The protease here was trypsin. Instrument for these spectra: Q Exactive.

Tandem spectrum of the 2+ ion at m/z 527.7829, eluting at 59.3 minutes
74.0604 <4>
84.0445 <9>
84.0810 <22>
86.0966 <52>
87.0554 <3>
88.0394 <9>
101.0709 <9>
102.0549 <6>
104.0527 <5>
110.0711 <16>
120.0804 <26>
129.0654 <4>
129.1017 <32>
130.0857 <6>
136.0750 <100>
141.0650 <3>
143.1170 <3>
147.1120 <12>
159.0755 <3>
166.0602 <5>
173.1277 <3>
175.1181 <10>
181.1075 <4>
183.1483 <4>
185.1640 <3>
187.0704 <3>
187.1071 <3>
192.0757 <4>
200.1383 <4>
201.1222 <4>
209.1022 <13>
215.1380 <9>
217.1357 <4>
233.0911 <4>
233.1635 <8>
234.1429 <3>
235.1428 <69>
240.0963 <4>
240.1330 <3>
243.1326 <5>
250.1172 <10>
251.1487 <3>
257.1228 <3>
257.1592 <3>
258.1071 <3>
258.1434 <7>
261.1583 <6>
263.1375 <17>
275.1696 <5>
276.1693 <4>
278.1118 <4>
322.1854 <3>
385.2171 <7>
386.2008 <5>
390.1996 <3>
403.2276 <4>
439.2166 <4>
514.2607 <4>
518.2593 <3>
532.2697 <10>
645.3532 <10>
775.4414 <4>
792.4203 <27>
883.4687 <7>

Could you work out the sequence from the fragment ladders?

At charge 2+, a precursor m/z of 527.7829 gives a neutral mass of 1053.551 Da.

y fragments, read from the C-terminus, starting with one water and one proton (19.018):
y1 147.1120: +128.0942 = K
y2 275.1696: +128.0576 = Q
y3 403.2276: +128.0580 = Q
y4 532.2697: +129.0421 = E
y5 645.3532: +113.0835 = L/I
y6 792.4203: +147.0671 = F
Difference between MH+ and the last y ion: 262.14 = a gap that may be V + Y (this step gives no order)

From these steps alone: {262.14}FLEQQK. Any L could be I.

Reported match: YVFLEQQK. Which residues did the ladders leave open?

262.14: YV, 262.132 by calculation
Peptide mass: 1053.549 Da (calculated).

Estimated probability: 99%
Ions assigned:
147.1120,y1
275.1696,y2
403.2276,y3
532.2697,y4
645.3532,y5
792.4203,y6
263.1375,b2
129.1017,y1-H2O
130.0857,y1-NH3
257.1592,y2-H2O
258.1434,y2-NH3
385.2171,y3-H2O
386.2008,y3-NH3
514.2607,y4-H2O
235.1428,a2
215.1380,int(LE-CO)
233.1635,int(FL-CO)
240.0963,int(EQ-H2O)
243.1326,int(LE)
257.1228,int(QQ)
258.1071,int(EQ)
261.1583,int(FL)
390.1996,int(FLE)
518.2593,int(FLEQ)
84.0445,imm. E-H2O
84.0810,imm. K-NH3
86.0966,imm. L/I
101.0709,imm. Q
102.0549,imm. E
120.0804,imm. F
136.0750,imm. Y